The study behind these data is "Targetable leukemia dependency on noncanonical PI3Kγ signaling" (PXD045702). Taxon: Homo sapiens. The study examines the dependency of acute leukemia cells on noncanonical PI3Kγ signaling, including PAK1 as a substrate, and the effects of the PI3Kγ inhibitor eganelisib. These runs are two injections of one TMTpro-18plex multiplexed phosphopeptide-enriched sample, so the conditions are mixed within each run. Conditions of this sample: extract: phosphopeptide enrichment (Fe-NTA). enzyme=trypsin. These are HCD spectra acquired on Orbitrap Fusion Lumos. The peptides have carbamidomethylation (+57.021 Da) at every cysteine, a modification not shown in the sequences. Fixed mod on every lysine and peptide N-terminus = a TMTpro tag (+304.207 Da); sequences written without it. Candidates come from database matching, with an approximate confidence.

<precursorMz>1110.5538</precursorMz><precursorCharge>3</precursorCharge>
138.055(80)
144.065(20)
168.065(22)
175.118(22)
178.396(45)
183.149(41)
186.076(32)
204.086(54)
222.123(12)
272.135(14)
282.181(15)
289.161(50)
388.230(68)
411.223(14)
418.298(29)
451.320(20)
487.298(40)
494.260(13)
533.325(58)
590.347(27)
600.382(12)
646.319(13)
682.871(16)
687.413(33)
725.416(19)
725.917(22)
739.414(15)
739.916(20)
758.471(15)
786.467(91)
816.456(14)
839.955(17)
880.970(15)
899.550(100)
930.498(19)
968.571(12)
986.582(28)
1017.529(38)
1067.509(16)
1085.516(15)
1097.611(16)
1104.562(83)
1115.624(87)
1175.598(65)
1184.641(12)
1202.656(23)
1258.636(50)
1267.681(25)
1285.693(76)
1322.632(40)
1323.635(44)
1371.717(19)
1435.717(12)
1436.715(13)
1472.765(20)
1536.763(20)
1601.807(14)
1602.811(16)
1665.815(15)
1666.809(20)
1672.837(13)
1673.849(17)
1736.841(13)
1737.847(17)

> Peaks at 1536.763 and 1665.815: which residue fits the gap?
The peaks are 129.052 apart, matching glutamate (E) with residue mass 129.043.

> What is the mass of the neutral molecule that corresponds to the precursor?
Mass (neutral) 3328.640 Da, computed as (m/z − 1.00728) × 3.

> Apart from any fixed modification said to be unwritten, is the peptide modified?
Affirmative: phosphorylation on T10 and oxidation on M17.

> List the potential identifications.
1) IDGPVISEST(+79.97)PIAETIM(+15.99)ASSNESLVVNR: 95%
2) IDGPVISES(+79.97)TPIAETIM(+15.99)ASSNESLVVNR: 5%
These differ only in where the modification sits.

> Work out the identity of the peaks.
175.118 = y1, 272.135 = y2-NH3, 282.181 = int. PIA, 289.161 = y2, 388.230 = y3, 411.223 = int. PIAE, 418.298 = b1, 487.298 = y4, 533.325 = b2, 590.347 = b3, 600.382 = y5, 758.471 = a5, 786.467 = b5, 816.456 = y7, 899.550 = b6, 930.498 = y8, 968.571 = b7-H2O, 986.582 = b7, 1017.529 = y9, 1097.611 = b8-H2O, 1104.562 = y10, 1115.624 = b8, 1175.598 = y11, 1184.641 = b9-H2O, 1202.656 = b9, 1258.636 = y12-CH4SO, 1285.693 = b10-H3PO4, 1322.632 = y12, 1323.635 = y12+i, 1371.717 = y13-CH4SO, 1435.717 = y13, 1436.715 = y13+i, 1472.765 = y14-CH4SO, 1536.763 = y14, 1601.807 = y15-CH4SO, 1602.811 = y15-CH4SO+i, 1665.815 = y15, 1666.809 = y15+i, 1672.837 = y16-CH4SO, 1673.849 = y16-CH4SO+i, 1736.841 = y16, 1737.847 = y16+i

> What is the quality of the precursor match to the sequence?
The computed m/z is 1110.5551; the error is therefore -1.2 ppm.

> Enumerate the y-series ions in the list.
y1, y2, y3, y4, y5, y7, y8, y9, y10, y11, y12, y13, y14, y15 and y16.

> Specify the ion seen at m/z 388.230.
m/z 388.230 corresponds to y3, i.e. the last 3 residues (VNR), charge 1+.